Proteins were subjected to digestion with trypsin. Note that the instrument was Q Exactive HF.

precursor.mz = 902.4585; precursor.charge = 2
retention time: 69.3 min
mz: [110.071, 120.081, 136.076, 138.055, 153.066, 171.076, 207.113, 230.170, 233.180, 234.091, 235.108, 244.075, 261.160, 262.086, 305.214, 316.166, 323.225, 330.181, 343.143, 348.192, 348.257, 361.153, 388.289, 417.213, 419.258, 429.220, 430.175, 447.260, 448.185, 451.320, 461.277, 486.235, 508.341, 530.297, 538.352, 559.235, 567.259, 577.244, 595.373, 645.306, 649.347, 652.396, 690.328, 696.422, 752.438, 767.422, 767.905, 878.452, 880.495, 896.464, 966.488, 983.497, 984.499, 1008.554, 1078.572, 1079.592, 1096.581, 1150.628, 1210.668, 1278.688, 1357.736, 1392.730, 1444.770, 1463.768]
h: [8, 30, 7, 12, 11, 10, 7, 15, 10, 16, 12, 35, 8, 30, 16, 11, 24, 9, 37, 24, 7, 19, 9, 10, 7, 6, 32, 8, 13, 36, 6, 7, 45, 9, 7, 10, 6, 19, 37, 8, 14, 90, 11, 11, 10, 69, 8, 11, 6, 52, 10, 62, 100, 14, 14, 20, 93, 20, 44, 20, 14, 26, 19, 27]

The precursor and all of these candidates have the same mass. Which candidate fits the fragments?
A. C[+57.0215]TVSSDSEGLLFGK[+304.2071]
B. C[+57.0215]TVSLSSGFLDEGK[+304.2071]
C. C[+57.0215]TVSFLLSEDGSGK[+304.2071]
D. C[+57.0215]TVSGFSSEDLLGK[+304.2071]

C[+57.0215]TVSFLLSEDGSGK[+304.2071], labeled C.

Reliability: 99%
Annotated peaks: 120.081 is immonium F | 207.113 is internal SF-CO | 234.091 is a2 | 235.108 is internal SF | 244.075 is b2-H2O | 261.160 is internal FL | 262.086 is b2 | 305.214 is intact tag | 330.181 is internal SFL-H2O | 343.143 is b3-H2O | 348.192 is internal SFL | 361.153 is b3 | 430.175 is b4-H2O | 447.260 is internal VSFL | 448.185 is b4 | 451.320 is y1 | 461.277 is internal SFLL | 508.341 is y2 | 577.244 is b5-H2O | 595.373 is y3 | 652.396 is y4 | 690.328 is b6-H2O | 767.422 is y5 | 878.452 is y6-H2O | 896.464 is y6 | 983.497 is y7 | 1078.572 is y8-H2O | 1096.581 is y8